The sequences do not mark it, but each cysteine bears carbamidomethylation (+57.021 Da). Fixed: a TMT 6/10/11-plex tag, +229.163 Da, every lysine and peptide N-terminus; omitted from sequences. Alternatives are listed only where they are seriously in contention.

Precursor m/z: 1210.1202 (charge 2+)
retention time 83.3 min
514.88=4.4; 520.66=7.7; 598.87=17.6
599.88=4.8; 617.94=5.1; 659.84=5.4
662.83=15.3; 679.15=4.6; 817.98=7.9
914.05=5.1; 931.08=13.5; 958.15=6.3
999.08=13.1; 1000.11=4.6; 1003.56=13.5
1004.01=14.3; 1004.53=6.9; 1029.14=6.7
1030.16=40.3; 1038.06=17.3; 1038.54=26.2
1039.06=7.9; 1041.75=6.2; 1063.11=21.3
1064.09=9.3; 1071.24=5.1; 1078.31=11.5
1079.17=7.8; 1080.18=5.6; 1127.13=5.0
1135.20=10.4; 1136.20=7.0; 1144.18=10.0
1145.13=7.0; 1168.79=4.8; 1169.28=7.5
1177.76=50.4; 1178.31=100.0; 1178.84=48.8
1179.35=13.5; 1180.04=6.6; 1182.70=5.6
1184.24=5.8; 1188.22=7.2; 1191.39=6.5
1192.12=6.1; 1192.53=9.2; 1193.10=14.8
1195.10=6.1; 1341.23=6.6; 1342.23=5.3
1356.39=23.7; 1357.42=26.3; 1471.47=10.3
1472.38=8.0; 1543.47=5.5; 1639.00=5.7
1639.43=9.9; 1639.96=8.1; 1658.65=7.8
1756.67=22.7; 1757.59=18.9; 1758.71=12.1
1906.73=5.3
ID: GGM[Oxidation]GDATLDYDYALLELK
Confidence in the match: favoured, 75%
Marked peaks: y3 (617.94) | y7 (1078.31) | y9 (1356.39) | y10 (1471.47) | y13 (1756.67) | y16++ (1038.54) | b5 (662.83) | b9 (1063.11) | b11 (1341.23) | b8-NH3 (931.08) | b9 13C (1064.09) | y7 13C (1079.17) | b11 13C (1342.23) | y10 13C (1472.38) | y13 13C (1757.59)

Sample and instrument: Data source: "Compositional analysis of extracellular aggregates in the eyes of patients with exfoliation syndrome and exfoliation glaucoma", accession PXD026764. The sample material stems from Homo sapiens. Experimental condition: material: lens capsule; fraction: 21% acetonitrile elution step. Cleaved with trypsin. The mass spectrometer used was Orbitrap Fusion, with CID as the fragmentation method. Fragment masses are of low resolution, good to about 0.5 m/z.